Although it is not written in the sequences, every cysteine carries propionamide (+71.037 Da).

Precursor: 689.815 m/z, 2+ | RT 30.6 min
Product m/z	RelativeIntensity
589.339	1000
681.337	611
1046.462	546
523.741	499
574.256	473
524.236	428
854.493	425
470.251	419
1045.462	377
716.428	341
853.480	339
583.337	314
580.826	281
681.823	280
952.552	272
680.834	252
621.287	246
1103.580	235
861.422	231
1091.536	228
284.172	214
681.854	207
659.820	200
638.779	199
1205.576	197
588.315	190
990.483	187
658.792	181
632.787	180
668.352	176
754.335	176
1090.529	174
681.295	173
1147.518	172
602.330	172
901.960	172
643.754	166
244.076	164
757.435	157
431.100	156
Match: CNTQDYIWHK, probability 90%
Modified residues: only the fixed ones
Chemical formula: C61H87N17O18S
Matched intensity: 15%
Organism: Homo sapiens
Peak identities:
470.25  y(3)
583.34  y(4)
861.42  y(6)
1091.54  y(8) M+1
284.17  y(2)
1090.53  y(8)
681.30  prec-NH3^2+

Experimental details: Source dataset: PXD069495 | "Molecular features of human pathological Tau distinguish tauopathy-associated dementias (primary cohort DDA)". Biological source: Homo sapiens. The sample: material: cerebral cortex; clinical group: chronic traumatic encephalopathy; extract: sarkosyl-insoluble fraction. The proteins were cleaved with trypsin. Instrument | timsTOF Pro.